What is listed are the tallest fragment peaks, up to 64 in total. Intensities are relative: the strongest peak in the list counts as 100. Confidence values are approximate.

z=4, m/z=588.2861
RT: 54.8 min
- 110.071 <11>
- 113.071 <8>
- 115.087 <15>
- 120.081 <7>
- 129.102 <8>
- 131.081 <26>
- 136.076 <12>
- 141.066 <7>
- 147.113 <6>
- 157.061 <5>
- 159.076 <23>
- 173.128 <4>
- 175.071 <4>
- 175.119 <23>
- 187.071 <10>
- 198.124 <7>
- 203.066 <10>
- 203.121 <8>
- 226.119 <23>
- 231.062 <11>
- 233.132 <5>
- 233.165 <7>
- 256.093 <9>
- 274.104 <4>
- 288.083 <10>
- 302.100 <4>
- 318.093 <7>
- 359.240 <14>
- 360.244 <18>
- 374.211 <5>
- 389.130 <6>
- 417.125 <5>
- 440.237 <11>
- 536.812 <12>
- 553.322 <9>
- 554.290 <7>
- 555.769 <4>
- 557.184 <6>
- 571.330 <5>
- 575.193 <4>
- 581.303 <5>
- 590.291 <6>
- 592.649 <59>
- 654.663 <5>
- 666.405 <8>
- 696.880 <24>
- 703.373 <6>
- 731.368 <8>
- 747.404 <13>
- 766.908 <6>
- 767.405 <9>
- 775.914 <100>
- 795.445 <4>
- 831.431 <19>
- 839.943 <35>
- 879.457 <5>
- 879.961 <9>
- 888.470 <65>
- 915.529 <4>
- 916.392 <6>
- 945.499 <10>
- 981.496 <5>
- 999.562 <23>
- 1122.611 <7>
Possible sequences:
1. ASDDGEPQGTGGRPVMELLQHR | very strong
Chemical formula: C96H156N32O35S
Theoretical neutral mass: 2349.1132 Da
Precursor error: +0.9 ppm
Explained intensity: 73%
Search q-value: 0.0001
Taxon: Dehalobacter restrictus
Residues whose order the peaks leave open: A1-S2, G5-E6, G11-R13, P14-M16, Q20-H21
Peak labels:
175.119 → y1
440.237 → y3
553.322 → y4
666.405 → y5
795.445 → y6
1122.611 → y9
696.880 → y12^2
747.404 → y13^2
775.914 → y14^2
839.943 → y15^2
888.470 → y16^2
592.649 → y16^3
981.496 → y18^2
654.663 → y18^3
159.076 → b2
274.104 → b3
389.130 → b4
575.193 → b6
766.908 → y14-18^2
767.405 → y14-17^2
831.431 → y15-17^2
879.457 → y16-18^2
879.961 → y16-17^2
141.066 → b2-18
256.093 → b3-18
557.184 → b6-18
131.081 → a2
175.071 → int(SD-28)
187.071 → int(GE)
198.124 → int(PQ-28)
203.066 → int(SD)
226.119 → int(PQ)
231.062 → int(DD)
288.083 → int(DDG)
302.100 → int(DGE)
318.093 → int(SDD)
417.125 → int(DDGE)
110.071 → imm(H)

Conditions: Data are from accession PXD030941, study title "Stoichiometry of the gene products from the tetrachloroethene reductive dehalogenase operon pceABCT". Species: Dehalobacter restrictus. For digestion, trypsin was used. Acquired on Orbitrap Exploris 480 with HCD.